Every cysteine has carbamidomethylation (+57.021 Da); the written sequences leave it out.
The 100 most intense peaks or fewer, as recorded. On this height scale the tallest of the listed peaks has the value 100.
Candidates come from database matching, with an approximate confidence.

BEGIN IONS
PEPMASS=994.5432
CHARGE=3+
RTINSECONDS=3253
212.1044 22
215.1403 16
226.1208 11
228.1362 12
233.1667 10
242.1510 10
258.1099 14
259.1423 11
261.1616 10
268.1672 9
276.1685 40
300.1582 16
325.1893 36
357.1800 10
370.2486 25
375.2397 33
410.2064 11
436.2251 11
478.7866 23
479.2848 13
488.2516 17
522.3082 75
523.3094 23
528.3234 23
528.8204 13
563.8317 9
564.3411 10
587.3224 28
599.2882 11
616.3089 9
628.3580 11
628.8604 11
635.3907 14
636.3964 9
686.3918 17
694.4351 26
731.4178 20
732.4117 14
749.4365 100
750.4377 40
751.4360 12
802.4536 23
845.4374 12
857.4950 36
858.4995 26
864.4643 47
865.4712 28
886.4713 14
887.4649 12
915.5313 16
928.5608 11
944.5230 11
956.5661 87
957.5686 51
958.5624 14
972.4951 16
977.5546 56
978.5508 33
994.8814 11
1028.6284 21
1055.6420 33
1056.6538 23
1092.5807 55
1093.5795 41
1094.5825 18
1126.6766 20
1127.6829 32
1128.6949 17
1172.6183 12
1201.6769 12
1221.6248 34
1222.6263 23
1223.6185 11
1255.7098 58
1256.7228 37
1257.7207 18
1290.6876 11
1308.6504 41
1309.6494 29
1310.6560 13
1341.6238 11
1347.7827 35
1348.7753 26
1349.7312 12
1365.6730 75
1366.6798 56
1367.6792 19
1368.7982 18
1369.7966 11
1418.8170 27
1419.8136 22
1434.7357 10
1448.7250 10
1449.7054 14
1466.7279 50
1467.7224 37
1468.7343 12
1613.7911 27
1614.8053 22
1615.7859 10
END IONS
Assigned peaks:
- 276.1685: y_2 +TR
- 375.2397: y_3 +V
- 522.3082: y_4 +F
- 635.3907: y_5 +I
- 749.4365: y_6 +N
- 864.4643: y_7 +D
- 977.5546: y_8 +L
- 1092.5807: y_9 +D
- 1221.6248: y_10 +E
- 1308.6504: y_11 +S
- 1365.6730: y_12 +G
- 1466.7279: y_13 +T
- 1613.7911: y_14 +F
- 370.2486: b_3 +KLQ
- 694.4351: b_6 +PNL
- 857.4950: b_7 +Y
- 956.5661: b_8 +V
- 478.7866: b_8^2
- 1055.6420: b_9 +V
- 528.3234: b_9^2
- 1126.6766: b_10 +A
- 563.8317: b_10^2
- 1255.7098: b_11 +E
- 628.3580: b_11^2
- 1368.7982: b_12 +L
- 259.1423: y_2-NH3
- 731.4178: y_6-H2O
- 732.4117: y_6-NH3
- 1448.7250: y_13-H2O
- 1449.7054: y_13-NH3
- 212.1044: internal PN
- 226.1208: internal QP
- 228.1362: internal NL
- 233.1667: internal LF-CO
- 242.1510: internal LQ
- 261.1616: internal LF
- 300.1582: internal VAE
- 325.1893: internal PNL
- 488.2516: internal PNLY
- 587.3224: internal PNLYV
- 686.3918: internal PNLYVV
- 479.2848: b_8^2 M+1
- 523.3094: y_4 M+1
- 528.8204: b_9^2 M+1
- 628.8604: b_11^2 M+1
- 636.3964: y_5 M+1
- 750.4377: y_6 M+1
- 751.4360: y_6 M+2
- 858.4995: b_7 M+1
- 865.4712: y_7 M+1
- 957.5686: b_8 M+1
- 978.5508: y_8 M+1
- 1056.6538: b_9 M+1
- 1093.5795: y_9 M+1
- 1094.5825: y_9 M+2
- 1222.6263: y_10 M+1
- 1256.7228: b_11 M+1
- 1257.7207: b_11 M+2
- 1309.6494: y_11 M+1
- 1310.6560: y_11 M+2
- 1366.6798: y_12 M+1
- 1367.6792: y_12 M+2
- 1369.7966: b_12 M+1
- 1467.7224: y_13 M+1
- 1468.7343: y_13 M+2
- 1614.8053: y_14 M+1
Proposed peptide: KLQPNLYVVAELFTGSEDLDNIFVTR, 0.99
Calculated monoisotopic mass: 2980.5546 Da | Precursor mass error: +17.8 ppm | Backbone bonds with an ion: 20 of 25 | Protein match: Glycogen debranching enzyme (Agl, A6HVA9) | Position in protein: 545-570 | Neutral mass: 2980.608 Da | Residues the ladder does not order: K1-Q3, P4-L6, T25-R26

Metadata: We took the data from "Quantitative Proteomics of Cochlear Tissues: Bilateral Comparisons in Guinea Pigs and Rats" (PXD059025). The study covers Rattus norvegicus and Cavia porcellus. Sample conditions: run type: fraction series; material: cochlea (whole tissue); health: healthy; extract: SDS-PAGE in-gel trypsin digest; fraction: gel slice 2. Proteolysis: trypsin. Setup: Q Exactive, HCD.